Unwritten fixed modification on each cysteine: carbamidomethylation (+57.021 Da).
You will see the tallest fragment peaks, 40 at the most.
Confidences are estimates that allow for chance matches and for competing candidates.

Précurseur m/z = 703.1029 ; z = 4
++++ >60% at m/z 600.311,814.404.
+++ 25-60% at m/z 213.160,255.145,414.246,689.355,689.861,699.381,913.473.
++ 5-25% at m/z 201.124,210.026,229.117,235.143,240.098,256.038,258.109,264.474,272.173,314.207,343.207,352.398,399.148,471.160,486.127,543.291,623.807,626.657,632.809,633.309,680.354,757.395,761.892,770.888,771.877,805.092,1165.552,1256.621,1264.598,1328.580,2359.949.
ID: IVTAEKHPDADSLYVEQVDVGEAAPR - 0.99
Modifications: none
Formula: C122H193N33O43
Theoretical neutral mass: 2808.3930 Da
Error: -3.7 ppm
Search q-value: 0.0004
Neutral mass: 2808.382 Da
Order not shown by the fragments: I1-V2, A4-S12, V15-Q17, P25-R26
Annotated peaks: 201.124 int. VT | 213.160 b2 | 229.117 int. VE | 240.098 int. EQ-18 | 255.145 y2-17 | 258.109 int. EQ | 272.173 y2 | 314.207 b3 | 343.207 y3 | 399.148 int. PDAD | 414.246 y4 | 543.291 y5 | 600.311 y6 | 623.807 b12-18(2+) | 632.809 b12(2+) | 633.309 b12(2+) 13C | 680.354 b13-18(2+) | 689.355 b13(2+) | 689.861 b13(2+) 13C | 699.381 y7 | 761.892 b14-18(2+) | 770.888 b14(2+) | 814.404 y8 | 913.473 y9 | 1264.598 b12

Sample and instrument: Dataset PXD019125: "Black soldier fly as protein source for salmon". The biological source of the sample is Salmo salar. Sample conditions: material: skin mucus; time: 7 weeks of feeding. The digest was prepared with trypsin. Spectra were acquired by HCD fragmentation; the instrument was Q Exactive.